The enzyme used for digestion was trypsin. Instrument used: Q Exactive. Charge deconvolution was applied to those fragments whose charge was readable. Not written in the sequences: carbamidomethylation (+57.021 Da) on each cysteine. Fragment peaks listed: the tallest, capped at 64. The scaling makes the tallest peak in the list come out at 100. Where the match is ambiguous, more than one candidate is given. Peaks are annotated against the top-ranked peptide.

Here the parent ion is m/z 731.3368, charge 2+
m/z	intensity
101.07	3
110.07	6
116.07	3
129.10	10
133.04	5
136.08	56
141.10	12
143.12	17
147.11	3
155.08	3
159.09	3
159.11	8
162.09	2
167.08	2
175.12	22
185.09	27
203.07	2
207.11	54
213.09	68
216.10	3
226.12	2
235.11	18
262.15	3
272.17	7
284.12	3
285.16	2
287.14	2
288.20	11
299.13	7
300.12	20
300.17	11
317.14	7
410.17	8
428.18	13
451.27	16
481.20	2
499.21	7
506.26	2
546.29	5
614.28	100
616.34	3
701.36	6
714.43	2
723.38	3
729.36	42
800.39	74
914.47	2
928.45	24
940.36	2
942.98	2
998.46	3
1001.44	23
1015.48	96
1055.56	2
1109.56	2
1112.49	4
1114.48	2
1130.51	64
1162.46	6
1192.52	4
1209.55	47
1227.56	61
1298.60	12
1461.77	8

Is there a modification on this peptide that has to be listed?
No, none to report.

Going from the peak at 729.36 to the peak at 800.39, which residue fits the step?
The residue matching the gap of 71.03 is alanine (A), residue mass 71.04.

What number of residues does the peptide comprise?
12 residues.

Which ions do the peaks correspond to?
175.12 [y1], 288.20 [y2], 451.27 [y3], 729.36 [y5], 800.39 [y6], 928.45 [y7], 1015.48 [y8], 1130.51 [y9], 1227.56 [y10], 614.28 [y10^2], 1298.60 [y11], 235.11 [b2], 998.46 [y8-NH3], 1112.49 [y9-H2O], 1209.55 [y10-H2O], 207.11 [a2], 185.09 [internal-PD-CO], 203.07 [internal-DS], 213.09 [internal-PD], 216.10 [internal-SQ], 284.12 [internal-APD], 287.14 [internal-SQA], 300.12 [internal-PDS], 428.18 [internal-PDSQ], 499.21 [internal-PDSQA], 101.07 [imm Q], 136.08 [imm Y]

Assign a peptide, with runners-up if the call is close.
YAPDSQADYYIR
Certainty: 0.99
Competing matches: none

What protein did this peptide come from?
Group XV phospholipase A2 (NEMVEDRAFT_v1g192479, A7SQQ2), residues 159 to 170.

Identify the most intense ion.
The peak at m/z 614.28 is assigned to y10^2, which represents the last 10 residues (PDSQADYYIR), charge 2+.

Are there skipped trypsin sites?
No site was missed.

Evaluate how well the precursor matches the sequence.
From the calculated m/z, 731.3359, an error of +1.3 ppm follows.